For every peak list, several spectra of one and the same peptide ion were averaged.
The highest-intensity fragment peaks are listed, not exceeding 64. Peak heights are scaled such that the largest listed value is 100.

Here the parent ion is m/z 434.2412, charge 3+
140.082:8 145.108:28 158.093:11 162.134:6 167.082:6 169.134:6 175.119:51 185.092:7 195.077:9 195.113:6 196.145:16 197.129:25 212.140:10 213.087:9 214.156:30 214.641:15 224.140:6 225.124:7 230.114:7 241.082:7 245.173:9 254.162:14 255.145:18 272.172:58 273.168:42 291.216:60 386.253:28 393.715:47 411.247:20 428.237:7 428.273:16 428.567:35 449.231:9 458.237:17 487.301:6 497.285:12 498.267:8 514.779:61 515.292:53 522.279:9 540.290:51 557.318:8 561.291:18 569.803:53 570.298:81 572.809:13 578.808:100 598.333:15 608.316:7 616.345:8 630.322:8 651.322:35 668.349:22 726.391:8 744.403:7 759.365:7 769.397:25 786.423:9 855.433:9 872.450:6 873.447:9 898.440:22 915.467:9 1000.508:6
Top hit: [iTRAQ4plex]-QIETQERPR [0.99]
Modified residues: an iTRAQ 4-plex tag on the N-terminus; Theoretical neutral mass: 1299.7017 Da; Intensity explained: 58%; Cleavages seen: 8 of 8; Residues whose order the peaks leave open: none
Peak identities: intact tag = 145.11; y1-NH3 = 158.09; y1 = 175.12; y3 2+ = 214.64; TQ internal = 230.11; a1 = 245.17; y2-H2O = 254.16; y2-NH3 = 255.15; y2 = 272.17; b1 = 273.17; b2 = 386.25; y6 2+ = 393.72; y3-NH3 = 411.25; prec-H2O 3+ = 428.24; y3 = 428.27; prec-NH3 3+ = 428.57; y7-H2O 2+ = 449.23; y7 2+ = 458.24; a3 = 487.30; b3-H2O = 497.29; b3-NH3 = 498.27; y8 2+ = 514.78; b3 = 515.29; y4-NH3 = 540.29; y4 = 557.32; b4-H2O = 598.33; b4 = 616.35; y5-NH3 = 668.35; b5-H2O = 726.39; b5 = 744.40; y6-NH3 = 769.40; y6 = 786.42; b6-H2O = 855.43; b6 = 873.45; y7-NH3 = 898.44; y7 = 915.47

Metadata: In terms of species, the sample is from Plasmodium falciparum. These are HCD spectra.